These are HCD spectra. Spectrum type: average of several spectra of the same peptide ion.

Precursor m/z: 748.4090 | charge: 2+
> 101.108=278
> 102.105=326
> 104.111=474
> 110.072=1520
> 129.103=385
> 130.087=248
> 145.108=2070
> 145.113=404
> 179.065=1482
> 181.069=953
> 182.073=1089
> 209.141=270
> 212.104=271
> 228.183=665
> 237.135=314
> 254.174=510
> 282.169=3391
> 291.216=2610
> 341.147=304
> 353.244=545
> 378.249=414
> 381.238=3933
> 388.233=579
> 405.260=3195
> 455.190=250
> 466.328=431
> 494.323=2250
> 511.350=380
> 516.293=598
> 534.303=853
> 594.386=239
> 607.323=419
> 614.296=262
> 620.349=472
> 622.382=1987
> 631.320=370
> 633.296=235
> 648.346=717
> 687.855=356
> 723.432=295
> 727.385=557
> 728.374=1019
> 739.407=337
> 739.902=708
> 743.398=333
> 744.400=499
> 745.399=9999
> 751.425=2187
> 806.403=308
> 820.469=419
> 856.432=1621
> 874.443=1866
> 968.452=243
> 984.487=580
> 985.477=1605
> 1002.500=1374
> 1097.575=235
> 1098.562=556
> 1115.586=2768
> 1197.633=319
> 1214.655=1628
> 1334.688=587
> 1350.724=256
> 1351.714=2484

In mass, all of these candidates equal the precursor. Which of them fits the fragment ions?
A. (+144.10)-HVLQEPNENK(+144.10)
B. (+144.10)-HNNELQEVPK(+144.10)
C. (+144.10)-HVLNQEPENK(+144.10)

Answer A: (+144.10)-HVLQEPNENK(+144.10).

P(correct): 99%
What each peak is: imm. H (110.072); intact tag (145.108); internal-PN (212.104); a1 (254.174); b1 (282.169); y1 (291.216); internal-EPN (341.147); a2 (353.244); b2 (381.238); y2-NH3 (388.233); y2 (405.260); internal-PNEN (455.190); a3 (466.328); b3 (494.323); y3-H2O (516.293); y3 (534.303); a4 (594.386); b4 (622.382); y4-NH3 (631.320); y4 (648.346); a5 (723.432); y5-H2O (727.385); y5-NH3 (728.374); precursor-H2O++ (739.407); precursor-NH3++ (739.902); y5 (745.399); b5 (751.425); y6-H2O (856.432); y6 (874.443); y7-H2O (984.487); y7-NH3 (985.477); y7 (1002.500); y8-H2O (1097.575); y8-NH3 (1098.562); y8 (1115.586); y9-NH3 (1197.633); y9 (1214.655)